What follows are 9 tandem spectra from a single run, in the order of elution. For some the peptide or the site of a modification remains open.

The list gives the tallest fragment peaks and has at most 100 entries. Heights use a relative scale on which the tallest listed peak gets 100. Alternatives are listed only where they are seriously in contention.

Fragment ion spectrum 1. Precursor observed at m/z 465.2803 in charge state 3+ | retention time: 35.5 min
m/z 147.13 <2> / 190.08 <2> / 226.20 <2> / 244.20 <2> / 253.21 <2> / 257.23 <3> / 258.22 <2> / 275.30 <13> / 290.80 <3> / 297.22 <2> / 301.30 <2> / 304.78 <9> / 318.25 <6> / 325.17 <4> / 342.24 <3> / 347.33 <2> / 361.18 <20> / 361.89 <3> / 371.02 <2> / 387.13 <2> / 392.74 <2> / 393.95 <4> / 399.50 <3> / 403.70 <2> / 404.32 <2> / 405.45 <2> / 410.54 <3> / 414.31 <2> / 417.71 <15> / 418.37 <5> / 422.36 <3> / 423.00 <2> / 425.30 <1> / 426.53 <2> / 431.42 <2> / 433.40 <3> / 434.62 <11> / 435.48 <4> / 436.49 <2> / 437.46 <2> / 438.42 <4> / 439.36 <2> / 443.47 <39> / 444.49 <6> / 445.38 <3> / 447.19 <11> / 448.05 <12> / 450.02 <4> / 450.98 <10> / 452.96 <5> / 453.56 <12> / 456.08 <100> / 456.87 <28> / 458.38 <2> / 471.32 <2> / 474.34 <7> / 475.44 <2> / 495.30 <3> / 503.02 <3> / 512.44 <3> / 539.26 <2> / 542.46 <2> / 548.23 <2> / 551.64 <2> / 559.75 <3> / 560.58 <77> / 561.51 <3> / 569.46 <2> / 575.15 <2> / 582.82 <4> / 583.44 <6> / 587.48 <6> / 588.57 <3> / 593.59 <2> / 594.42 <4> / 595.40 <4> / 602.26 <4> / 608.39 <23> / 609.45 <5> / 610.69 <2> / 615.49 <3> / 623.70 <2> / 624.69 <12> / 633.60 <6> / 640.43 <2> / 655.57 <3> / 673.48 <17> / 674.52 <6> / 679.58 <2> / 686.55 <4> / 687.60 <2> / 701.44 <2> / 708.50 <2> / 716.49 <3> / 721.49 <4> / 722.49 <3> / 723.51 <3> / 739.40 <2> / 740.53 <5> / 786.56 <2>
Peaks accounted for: 560.58 (b10++ or y5) | 443.47 (y4-H2O or a4) | 608.39 (b5) | 361.18 (b6++) | 673.48 (y6) | 417.71 (b7++) | 275.30 (y2) | 624.69 (b11++) | 304.78 (b5++) | 674.52 (y6 isotope) | 609.45 (b5 isotope) | 721.49 (b6) | 147.13 (y1)
Possible sequences:
1) [+43.0058]-IRASHILVADKK - medium, 65%

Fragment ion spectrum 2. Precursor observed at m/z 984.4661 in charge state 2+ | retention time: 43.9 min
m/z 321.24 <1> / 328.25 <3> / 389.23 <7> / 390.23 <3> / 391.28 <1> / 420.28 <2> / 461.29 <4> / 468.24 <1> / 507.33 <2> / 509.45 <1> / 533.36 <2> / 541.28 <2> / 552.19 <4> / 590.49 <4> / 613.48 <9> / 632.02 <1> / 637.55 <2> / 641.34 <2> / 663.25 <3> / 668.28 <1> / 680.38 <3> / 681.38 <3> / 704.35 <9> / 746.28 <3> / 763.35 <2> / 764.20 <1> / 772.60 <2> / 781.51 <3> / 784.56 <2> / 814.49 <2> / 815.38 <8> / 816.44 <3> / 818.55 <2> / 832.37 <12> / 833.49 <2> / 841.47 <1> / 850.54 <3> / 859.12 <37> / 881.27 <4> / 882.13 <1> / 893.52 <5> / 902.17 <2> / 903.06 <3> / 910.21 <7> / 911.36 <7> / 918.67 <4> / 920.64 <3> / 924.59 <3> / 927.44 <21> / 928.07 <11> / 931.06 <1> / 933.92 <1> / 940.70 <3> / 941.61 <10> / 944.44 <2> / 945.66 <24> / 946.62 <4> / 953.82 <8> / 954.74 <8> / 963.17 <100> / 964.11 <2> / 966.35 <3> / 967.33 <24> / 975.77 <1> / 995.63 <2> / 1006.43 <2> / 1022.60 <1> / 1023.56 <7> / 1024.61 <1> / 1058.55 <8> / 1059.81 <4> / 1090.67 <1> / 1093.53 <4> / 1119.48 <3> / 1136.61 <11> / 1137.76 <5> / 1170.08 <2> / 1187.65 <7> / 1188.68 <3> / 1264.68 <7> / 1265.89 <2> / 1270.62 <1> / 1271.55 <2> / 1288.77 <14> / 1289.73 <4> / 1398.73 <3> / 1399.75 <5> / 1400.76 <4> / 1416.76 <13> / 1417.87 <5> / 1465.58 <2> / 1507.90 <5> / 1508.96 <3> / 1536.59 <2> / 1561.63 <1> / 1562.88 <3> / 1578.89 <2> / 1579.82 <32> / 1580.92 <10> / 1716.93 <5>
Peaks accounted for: 859.12 (y15++) | 1579.82 (y14) | 945.66 (y9) | 927.44 (y16++ or y9-H2O) | 1288.77 (y12) | 1416.76 (y13) | 832.37 (y8) | 1136.61 (b9) | 1580.92 (y14 isotope) | 704.35 (y7) | 1058.55 (y10) | 815.38 (y8-NH3) | 1023.56 (b8) | 389.23 (b3) | 1264.68 (b10) | 1187.65 (y11) | 1507.90 (b12) | 1417.87 (y13 isotope) | 893.52 (b7-NH3) | 1399.75 (y13-NH3) | 1716.93 (y15) | 1137.76 (b9 isotope) | 946.62 (y9 isotope) | 1289.73 (y12 isotope) | 461.29 (y5) | 1400.76 (y13-NH3 isotope) | 552.19 (b4) | 816.44 (y8-NH3 isotope) | 1562.88 (y14-NH3) | 390.23 (y4) | 663.25 (b5-NH3) | 1188.68 (y11 isotope) | 1398.73 (y13-H2O) | 680.38 (b5) | 1508.96 (b12 isotope) | 763.35 (b6-H2O) | 833.49 (y8 isotope) | 764.20 (b6-H2O isotope) | 1024.61 (b8 isotope)
Possible sequences:
1) [+43.0058]-AHHYQTELIQNEAGGEK - fairly high, 85%
Modified residues: carbamylation on the N-terminus
Elemental formula: C83H126N26O30
Theoretical neutral mass: 1966.9133 Da
Explained intensity: 51%
Protein: Lichenan-specific phosphotransferase enzyme IIA component (licA, P46319)

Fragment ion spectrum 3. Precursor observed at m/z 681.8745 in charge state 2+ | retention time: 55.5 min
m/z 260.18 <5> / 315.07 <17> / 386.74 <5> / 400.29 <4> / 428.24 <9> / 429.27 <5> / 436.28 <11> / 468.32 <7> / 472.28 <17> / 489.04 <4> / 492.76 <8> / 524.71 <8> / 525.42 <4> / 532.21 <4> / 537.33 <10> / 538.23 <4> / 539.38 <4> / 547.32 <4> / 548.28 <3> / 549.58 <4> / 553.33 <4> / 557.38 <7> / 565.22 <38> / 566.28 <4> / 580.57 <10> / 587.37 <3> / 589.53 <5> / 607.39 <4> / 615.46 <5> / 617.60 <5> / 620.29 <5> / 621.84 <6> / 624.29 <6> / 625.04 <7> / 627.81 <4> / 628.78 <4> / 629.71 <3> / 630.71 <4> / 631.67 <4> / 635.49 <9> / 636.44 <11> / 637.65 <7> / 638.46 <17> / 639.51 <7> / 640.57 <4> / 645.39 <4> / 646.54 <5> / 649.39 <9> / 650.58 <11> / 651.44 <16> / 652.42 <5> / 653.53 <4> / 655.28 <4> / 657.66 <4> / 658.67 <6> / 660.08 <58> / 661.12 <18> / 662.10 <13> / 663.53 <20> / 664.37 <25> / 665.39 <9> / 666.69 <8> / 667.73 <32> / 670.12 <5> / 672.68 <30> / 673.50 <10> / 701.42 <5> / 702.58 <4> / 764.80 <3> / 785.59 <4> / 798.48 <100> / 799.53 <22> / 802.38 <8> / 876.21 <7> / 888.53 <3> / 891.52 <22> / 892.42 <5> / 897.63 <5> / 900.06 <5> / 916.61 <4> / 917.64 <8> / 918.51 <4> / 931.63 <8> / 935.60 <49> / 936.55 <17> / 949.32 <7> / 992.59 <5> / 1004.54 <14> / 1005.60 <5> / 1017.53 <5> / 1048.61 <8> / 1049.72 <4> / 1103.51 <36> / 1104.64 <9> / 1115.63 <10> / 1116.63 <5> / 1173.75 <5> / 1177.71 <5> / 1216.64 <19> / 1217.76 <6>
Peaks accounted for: 798.48 (y7) | 935.60 (y8) | 565.22 (b5) | 1103.51 (b10) | 672.68 (prec-H2O++) | 891.52 (b8) | 799.53 (y7 isotope) | 1216.64 (b11) | 315.07 (b3) | 936.55 (y8 isotope) | 472.28 (y4) | 1004.54 (b9) | 537.33 (a5) | 1104.64 (b10 isotope) | 428.24 (b4) | 1048.61 (y9) | 1217.76 (b11 isotope) | 1177.71 (y10) | 1005.60 (b9 isotope) | 260.18 (y2) | 892.42 (b8 isotope) | 701.42 (y6) | 547.32 (b5-H2O) | 1049.72 (y9 isotope) | 566.28 (b5 isotope) | 587.37 (y5)
Possible sequences:
1) [+57.0215]-GAEIHPNDIVIK - medium, 70%

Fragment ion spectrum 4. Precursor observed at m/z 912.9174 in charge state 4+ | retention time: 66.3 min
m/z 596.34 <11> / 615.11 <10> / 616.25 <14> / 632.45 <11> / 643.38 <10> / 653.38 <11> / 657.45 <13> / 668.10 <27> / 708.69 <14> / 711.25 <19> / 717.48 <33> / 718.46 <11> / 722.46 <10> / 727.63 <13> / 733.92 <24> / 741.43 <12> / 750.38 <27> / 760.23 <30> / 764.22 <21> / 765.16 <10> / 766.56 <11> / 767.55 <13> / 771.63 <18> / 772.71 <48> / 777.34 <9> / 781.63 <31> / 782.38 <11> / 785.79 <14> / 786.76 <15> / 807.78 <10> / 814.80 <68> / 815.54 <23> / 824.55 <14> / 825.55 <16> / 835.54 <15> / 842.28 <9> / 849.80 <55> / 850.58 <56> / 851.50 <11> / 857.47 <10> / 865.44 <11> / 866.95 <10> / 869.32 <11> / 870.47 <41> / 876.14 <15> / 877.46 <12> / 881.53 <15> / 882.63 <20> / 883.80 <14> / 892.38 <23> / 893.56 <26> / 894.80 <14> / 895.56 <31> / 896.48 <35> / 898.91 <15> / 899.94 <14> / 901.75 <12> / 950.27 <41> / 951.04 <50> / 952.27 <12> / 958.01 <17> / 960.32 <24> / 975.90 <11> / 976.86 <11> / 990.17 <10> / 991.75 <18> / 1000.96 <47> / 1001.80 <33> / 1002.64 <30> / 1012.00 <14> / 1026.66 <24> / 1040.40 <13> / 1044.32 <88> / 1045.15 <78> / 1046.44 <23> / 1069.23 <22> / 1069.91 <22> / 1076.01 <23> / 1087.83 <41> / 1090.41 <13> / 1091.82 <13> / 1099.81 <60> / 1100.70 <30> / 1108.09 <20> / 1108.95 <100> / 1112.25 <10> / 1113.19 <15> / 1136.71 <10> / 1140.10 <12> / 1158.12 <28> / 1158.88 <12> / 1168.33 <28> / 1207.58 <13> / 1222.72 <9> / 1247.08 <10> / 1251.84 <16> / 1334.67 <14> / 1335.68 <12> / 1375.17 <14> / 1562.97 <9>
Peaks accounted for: 1044.32 (y20++) | 814.80 (y23+++ or y15++) | 1000.96 (y19++) | 950.27 (y18++) | 717.48 (b14++) | 781.63 (b15++) | 1108.09 (y21++) | 1334.67 (b13) | 1335.68 (b13 isotope) | 643.38 (y6) | 777.34 (b8)
Possible sequences:
1) GSDESDDAKTEAQVQSTAEAGQDVAKEEQAQEPAK as its M+1 isotope - medium, 75%
2) GSDESDDAKTEAQVQSTAEAGQDVAKEEQ[+0.9840]AQEPAK - very low, 5%
Deamidation and a 13C precursor both add about 1 Da.

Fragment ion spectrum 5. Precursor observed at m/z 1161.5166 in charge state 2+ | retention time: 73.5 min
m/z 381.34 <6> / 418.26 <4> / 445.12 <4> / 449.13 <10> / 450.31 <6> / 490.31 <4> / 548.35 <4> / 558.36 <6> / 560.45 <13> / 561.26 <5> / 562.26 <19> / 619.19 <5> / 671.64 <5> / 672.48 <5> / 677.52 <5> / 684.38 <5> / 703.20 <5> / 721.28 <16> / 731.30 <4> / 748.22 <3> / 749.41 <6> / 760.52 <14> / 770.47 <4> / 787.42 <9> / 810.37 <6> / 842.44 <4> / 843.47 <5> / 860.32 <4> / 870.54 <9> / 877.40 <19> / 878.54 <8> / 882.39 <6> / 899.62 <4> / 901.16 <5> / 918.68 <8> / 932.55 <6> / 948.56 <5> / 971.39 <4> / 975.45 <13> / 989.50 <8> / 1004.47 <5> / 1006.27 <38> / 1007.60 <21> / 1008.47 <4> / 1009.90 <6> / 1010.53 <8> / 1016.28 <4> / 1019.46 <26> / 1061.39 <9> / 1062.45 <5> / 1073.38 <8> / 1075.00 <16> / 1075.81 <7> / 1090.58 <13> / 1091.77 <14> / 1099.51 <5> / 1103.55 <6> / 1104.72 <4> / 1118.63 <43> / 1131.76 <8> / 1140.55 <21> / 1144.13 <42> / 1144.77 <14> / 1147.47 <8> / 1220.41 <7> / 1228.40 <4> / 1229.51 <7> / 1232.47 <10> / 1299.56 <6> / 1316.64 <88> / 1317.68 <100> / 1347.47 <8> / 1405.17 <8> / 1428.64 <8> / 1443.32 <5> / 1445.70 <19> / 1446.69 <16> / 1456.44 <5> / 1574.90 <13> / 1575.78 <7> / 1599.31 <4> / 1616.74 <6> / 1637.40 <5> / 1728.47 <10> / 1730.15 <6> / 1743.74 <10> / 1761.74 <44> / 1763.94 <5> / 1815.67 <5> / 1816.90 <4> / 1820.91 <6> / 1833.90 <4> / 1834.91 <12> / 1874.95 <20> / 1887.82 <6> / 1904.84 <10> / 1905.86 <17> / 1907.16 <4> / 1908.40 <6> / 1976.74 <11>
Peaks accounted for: 1316.64 (y14) | 1006.27 (b8) | 877.40 (b7) | 562.26 (b4) | 1445.70 (y15) | 1446.69 (y15 isotope) | 760.52 (y8) | 560.45 (y6) | 1090.58 (y12) | 975.45 (y11) | 1574.90 (y16) | 1904.84 (b18) | 449.13 (b3) | 1743.74 (y18-NH3) | 1232.47 (b10) | 989.50 (b8-NH3) | 1347.47 (b11) | 1428.64 (y15-NH3) | 878.54 (b7 isotope) | 918.68 (y10) | 1575.78 (y16 isotope) | 1299.56 (y14-NH3) | 1103.55 (b9) | 619.19 (b5) | 1815.67 (b17-H2O) | 561.26 (y6 isotope) | 1104.72 (b9 isotope) | 1833.90 (b17) | 418.26 (y4) | 748.22 (b6)
Possible sequences:
1) [+57.0215]-VEYLGEEEPEDGGTAEAAAEAK - medium, 70%

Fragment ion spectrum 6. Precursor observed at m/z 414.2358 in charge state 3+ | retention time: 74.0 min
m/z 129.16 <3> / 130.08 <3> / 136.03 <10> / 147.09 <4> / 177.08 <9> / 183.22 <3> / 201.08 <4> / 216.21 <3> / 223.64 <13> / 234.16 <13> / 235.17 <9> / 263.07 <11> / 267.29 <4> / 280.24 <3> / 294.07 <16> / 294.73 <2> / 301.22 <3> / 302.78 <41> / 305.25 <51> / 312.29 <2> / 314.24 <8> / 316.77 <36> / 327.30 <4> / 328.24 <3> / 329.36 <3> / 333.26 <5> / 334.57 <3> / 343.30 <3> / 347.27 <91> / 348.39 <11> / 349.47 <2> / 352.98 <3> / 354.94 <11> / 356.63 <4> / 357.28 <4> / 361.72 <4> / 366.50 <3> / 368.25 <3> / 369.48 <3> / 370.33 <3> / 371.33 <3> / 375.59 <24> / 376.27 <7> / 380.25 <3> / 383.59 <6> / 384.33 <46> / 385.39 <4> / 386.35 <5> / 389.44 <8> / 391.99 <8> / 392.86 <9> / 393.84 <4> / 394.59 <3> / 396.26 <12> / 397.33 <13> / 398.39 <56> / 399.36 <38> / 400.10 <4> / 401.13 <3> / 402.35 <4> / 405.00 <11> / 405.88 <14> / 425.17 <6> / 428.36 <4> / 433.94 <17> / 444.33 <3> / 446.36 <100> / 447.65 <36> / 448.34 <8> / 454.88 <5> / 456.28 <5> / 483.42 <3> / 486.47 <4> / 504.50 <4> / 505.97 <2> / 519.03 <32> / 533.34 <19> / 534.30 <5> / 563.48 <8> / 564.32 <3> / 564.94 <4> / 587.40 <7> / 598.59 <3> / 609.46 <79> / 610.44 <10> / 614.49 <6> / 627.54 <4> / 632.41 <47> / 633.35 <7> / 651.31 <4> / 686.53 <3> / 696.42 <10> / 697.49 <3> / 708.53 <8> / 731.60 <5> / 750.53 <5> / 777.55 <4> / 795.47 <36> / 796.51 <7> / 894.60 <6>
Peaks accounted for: none made
Possible sequences: unassigned

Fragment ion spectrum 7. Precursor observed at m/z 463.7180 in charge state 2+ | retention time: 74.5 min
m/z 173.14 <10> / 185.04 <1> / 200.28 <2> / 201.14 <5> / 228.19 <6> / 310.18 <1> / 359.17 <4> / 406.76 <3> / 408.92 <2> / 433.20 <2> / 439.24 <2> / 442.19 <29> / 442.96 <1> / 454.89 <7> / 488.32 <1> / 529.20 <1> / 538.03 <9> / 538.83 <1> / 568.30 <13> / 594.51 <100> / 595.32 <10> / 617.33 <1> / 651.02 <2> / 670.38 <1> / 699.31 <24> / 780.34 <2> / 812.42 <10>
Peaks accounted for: 699.31 (y5) | 568.30 (y4) | 812.42 (y6) | 454.89 (prec-H2O++) | 228.19 (b2) | 359.17 (b3) | 406.76 (y6++) | 439.24 (y3) | 780.34 (b6) | 617.33 (b5) | 310.18 (y2)
Possible sequences:
1) [+43.0058]-ALMEEYK - fairly high, 85%
Modified residues: carbamylation on the N-terminus
Elemental formula: C40H63N9O14S
Theoretical neutral mass: 925.4215 Da
Explained intensity: 30%
Protein: Probable fructose-bisphosphate aldolase (fbaA, P13243)

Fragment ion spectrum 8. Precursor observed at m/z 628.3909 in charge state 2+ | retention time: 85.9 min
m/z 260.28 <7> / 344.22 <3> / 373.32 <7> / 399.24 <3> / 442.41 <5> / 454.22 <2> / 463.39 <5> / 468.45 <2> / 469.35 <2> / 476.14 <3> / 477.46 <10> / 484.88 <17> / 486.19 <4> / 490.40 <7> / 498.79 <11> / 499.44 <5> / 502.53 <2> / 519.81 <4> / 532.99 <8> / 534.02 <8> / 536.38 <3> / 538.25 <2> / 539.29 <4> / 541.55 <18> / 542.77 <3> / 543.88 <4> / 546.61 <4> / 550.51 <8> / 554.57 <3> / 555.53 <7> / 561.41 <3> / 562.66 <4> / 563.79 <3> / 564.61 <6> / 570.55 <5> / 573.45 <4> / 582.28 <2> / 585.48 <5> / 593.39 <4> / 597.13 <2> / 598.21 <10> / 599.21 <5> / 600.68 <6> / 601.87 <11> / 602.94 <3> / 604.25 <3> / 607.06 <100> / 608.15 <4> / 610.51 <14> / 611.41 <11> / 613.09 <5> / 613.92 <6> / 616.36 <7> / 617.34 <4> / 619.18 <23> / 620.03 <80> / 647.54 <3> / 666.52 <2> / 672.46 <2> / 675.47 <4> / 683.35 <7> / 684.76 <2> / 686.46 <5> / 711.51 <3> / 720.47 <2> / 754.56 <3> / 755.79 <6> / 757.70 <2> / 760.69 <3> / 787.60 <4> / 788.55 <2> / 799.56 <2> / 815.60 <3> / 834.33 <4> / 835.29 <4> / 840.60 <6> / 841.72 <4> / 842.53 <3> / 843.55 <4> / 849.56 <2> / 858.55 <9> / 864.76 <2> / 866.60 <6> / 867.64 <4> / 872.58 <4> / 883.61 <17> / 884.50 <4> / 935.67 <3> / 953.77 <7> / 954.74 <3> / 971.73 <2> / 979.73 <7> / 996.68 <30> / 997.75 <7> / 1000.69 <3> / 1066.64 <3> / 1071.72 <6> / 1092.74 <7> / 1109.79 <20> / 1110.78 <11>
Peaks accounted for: 996.68 (b8) | 1109.79 (b9) | 541.55 (y9-H2O++) | 883.61 (b7) | 498.79 (b8++) | 1110.78 (b9 isotope) | 477.46 (y8-H2O++) | 373.32 (y3) | 260.28 (y2) | 1092.74 (b9-NH3) | 979.73 (b8-NH3) | 997.75 (b8 isotope) | 866.60 (b7-NH3) | 686.46 (y6) | 884.50 (b7 isotope) | 867.64 (b7-NH3 isotope) | 573.45 (y5) | 754.56 (b6) | 815.60 (y7) | 666.52 (b5-NH3) | 971.73 (y8)
Possible sequences:
1) [+43.0058]-LKREIAEILK - fairly high, 85%
Modified residues: carbamylation on the N-terminus
Elemental formula: C56H102N16O16
Theoretical neutral mass: 1254.7660 Da
Explained intensity: 25%
Protein: Small ribosomal subunit protein uS8 (rpsH, P12879)

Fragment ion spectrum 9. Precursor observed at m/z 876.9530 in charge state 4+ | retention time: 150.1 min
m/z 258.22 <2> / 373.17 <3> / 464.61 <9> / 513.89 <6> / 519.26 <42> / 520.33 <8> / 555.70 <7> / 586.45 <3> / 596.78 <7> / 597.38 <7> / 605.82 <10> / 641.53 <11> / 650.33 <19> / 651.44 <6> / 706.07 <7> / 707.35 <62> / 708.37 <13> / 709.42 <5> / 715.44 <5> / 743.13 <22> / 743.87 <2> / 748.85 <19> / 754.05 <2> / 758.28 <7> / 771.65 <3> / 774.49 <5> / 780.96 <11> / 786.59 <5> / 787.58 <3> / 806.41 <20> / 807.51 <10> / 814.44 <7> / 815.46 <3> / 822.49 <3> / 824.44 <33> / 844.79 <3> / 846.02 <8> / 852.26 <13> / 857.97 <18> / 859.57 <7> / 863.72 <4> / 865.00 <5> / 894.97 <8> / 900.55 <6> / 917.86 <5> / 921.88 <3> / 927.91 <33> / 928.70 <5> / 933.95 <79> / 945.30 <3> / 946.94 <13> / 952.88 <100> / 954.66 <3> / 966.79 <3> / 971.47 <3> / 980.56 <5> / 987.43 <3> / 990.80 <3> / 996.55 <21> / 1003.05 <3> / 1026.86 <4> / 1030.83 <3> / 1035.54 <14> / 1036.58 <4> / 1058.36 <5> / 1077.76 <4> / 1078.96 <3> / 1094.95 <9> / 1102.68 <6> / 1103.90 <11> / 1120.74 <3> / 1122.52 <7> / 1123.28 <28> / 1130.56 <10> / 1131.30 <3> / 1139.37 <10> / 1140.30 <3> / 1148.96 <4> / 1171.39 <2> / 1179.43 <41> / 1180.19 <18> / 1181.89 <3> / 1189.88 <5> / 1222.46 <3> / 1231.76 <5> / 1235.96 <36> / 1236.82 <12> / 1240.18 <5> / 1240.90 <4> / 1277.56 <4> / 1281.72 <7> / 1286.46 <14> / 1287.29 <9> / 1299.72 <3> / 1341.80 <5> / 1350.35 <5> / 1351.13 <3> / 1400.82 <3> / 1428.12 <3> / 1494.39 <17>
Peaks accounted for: 952.88 (b26+++) | 933.95 (b25+++) | 707.35 (y6) | 519.26 (y4) | 1179.43 (b21++) | 1235.96 (b22++) | 824.44 (b22+++) | 806.41 (y7) | 748.85 (b20+++ or b14-H2O++) | 650.33 (y5) | 857.97 (b23+++) | 1286.46 (b23++) | 1035.54 (y9) | 708.37 (y6 isotope) | 1103.90 (y19++) | 641.53 (b12-H2O++) | 807.51 (y7 isotope) | 1139.37 (y20++) | 520.33 (y4 isotope) | 1122.52 (b20++) | 1281.72 (b12-H2O) | 814.44 (b7) | 651.44 (y5 isotope) | 1240.18 (y22++) | 1350.35 (b24++) | 715.44 (b6) | 1036.58 (y9 isotope) | 1299.72 (b12)
Possible sequences:
1) [+43.0058]-VRGMDIVIVTTANTDEEARELLTQVGMPFQK - low, 55%

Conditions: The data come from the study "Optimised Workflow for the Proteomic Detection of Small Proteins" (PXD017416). The biological material was derived from Bacillus subtilis subsp. subtilis str. 168. Sample details: strain: 168 trp+; material: cells; extract: Lys-C digest; method: LTQ Orbitrap Elite, CID. Peptides were fragmented with CID. Fragments were measured at unit resolution, so match them within 0.5 m/z.